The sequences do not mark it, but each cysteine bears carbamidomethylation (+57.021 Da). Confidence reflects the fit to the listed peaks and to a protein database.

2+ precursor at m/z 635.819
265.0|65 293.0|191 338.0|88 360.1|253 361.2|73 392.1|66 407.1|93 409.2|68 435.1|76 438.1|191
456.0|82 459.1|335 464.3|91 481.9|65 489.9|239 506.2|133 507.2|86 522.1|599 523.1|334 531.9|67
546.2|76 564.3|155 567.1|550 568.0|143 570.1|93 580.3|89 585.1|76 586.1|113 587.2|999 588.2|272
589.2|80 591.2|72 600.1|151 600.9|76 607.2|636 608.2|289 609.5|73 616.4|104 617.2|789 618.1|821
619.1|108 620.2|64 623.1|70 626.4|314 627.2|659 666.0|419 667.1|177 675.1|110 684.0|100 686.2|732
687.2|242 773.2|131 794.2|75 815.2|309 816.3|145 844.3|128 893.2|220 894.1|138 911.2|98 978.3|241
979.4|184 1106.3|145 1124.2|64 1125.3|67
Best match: EYYEVQVNVK, probability 99%
Formula: C58H87N13O19 | Explained intensity: 52% | Cleavages seen: 7 of 9 | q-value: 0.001 | Protein match: PsbP C-terminal domain-containing protein (KP509_27G030500, A0A8T2RHN6) | Residues: 189-198 | Measured neutral mass: 1269.623 Da
Peak labels: [(265.0, "a2"), (293.0, "b2"), (360.1, "y3"), (361.2, "y3 13C"), (438.1, "b3-H2O"), (456.0, "b3"), (459.1, "y4"), (489.9, "y8^2+"), (567.1, "b4-H2O"), (568.0, "b4-H2O 13C"), (570.1, "y5-NH3"), (585.1, "b4"), (587.2, "y5"), (588.2, "y5 13C"), (626.4, "prec-H2O^2+"), (666.0, "b5-H2O"), (667.1, "b5-H2O 13C"), (684.0, "b5"), (686.2, "y6"), (687.2, "y6 13C"), (794.2, "b6-H2O"), (815.2, "y7"), (816.3, "y7 13C"), (893.2, "b7-H2O"), (894.1, "b7-H2O 13C"), (911.2, "b7"), (978.3, "y8"), (979.4, "y8 13C"), (1106.3, "b9-H2O"), (1124.2, "b9")]

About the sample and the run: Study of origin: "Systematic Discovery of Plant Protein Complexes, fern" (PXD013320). Organism: Ceratopteris richardii. Native protein complexes of fern (Ceratopteris richardii) frond extract were separated by size exclusion chromatography to profile co-fractionating proteins. Runs are consecutive fractions of a single separation, with no treatment comparison. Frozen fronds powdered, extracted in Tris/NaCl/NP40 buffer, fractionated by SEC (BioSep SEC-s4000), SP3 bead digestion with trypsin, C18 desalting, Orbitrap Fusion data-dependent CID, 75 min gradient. Sample details: run type: fraction series; material: frond extract; extract: native extract, size exclusion chromatography. The sample was digested using trypsin. These spectra were measured on Orbitrap Fusion. Expect fragment mass errors of up to 0.5 m/z.